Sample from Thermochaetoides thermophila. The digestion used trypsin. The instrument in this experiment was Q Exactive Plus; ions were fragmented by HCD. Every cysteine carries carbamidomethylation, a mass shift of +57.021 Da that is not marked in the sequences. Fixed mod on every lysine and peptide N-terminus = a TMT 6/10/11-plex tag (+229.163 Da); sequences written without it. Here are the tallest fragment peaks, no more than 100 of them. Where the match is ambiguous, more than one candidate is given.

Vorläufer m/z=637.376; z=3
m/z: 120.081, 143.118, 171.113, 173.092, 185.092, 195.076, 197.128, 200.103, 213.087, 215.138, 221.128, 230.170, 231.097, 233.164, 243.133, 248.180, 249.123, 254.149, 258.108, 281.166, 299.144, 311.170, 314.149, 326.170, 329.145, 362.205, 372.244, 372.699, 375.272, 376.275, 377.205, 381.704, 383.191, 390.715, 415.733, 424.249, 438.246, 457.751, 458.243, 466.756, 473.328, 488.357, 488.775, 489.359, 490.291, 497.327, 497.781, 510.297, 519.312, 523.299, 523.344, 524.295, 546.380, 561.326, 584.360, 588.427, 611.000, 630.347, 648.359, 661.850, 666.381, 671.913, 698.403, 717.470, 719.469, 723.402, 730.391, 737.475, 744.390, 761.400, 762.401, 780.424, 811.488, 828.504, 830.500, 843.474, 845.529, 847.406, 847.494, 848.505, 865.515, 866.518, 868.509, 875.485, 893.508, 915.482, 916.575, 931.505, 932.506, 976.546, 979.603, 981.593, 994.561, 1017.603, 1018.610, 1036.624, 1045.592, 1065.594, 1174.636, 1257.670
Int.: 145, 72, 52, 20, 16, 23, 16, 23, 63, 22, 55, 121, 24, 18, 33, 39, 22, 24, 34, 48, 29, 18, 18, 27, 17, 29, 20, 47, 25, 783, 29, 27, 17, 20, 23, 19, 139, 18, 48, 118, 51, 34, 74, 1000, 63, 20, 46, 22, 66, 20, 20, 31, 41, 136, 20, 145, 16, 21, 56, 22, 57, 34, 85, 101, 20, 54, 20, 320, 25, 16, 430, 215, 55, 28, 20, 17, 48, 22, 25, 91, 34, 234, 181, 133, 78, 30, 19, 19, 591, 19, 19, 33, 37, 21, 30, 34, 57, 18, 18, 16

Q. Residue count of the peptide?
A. Peptide length = 14 residues.

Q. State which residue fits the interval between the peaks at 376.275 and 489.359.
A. Observed 113.084, residue mass 113.084, matched to leucine or isoleucine (L/I).

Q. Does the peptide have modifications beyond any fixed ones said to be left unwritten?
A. No modifications to list.

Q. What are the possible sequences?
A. AAFFGGLTAQEVLK, probability 0.99

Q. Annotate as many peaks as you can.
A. 120.081: imm. F, 143.118: int(GL-CO), 171.113: int(GL), 173.092: int(TA), 197.128: int(LT-H2O), 200.103: int(AQ), 215.138: int(LT), 230.170: cleaved tag, 258.108: int(QE), 329.145: int(AQE), 372.244: b2, 376.275: y1, 489.359: y2, 519.312: b3, 588.427: y3, 666.381: b4, 717.470: y4, 723.402: b5, 780.424: b6, 828.504: y5-NH3, 845.529: y5, 865.515: a7, 893.508: b7, 976.546: b8-H2O, 994.561: b8, 1065.594: b9